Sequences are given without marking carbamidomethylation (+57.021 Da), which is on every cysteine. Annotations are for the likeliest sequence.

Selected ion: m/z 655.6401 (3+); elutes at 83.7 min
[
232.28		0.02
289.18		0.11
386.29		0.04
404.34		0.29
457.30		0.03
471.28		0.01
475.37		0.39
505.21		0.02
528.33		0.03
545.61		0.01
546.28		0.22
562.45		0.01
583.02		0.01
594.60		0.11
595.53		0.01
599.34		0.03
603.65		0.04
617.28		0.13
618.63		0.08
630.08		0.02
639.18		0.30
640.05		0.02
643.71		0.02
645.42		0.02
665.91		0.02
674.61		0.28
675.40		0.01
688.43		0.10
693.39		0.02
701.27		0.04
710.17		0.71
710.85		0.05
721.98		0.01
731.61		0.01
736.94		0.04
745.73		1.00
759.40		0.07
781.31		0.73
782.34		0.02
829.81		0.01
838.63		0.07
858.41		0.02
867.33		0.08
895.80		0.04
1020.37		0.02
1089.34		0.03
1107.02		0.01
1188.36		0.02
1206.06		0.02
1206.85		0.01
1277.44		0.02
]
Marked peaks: y3 289.18; y4-H2O 386.29; y4 404.34; y5-H2O 457.30; y5 475.37; b6 505.21; y6-H2O 528.33; y6 546.28; y7-H2O 599.34; b14^2 603.65; y7 617.28; b15^2 639.18; y16-H2O^2 643.71; b16-H2O^2 665.91; b16^2 674.61; y8 688.43; b17^2 710.17; b18-H2O^2 736.94; b18^2 745.73; b19^2 781.31; b21^2 867.33; b22^2 895.80
Peptide matches:
#1 GYGGLGRGGDSSAAAAAAADGGR (0.90)
Modified residues: none
Chemical formula: C78H125N29O31
Matched intensity: 85%
Peptide ends: one end was not made by the enzyme
Residues the ladder does not order: G1-G6, R7-A14

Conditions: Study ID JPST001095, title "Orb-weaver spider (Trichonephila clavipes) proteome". Biological source: Trichonephila clavipes. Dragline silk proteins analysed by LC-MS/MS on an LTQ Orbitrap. Experimental condition: material: dragline silk. enzyme=trypsin. Spectrometer: LTQ Orbitrap. Fragment m/z values are accurate only to about 0.5.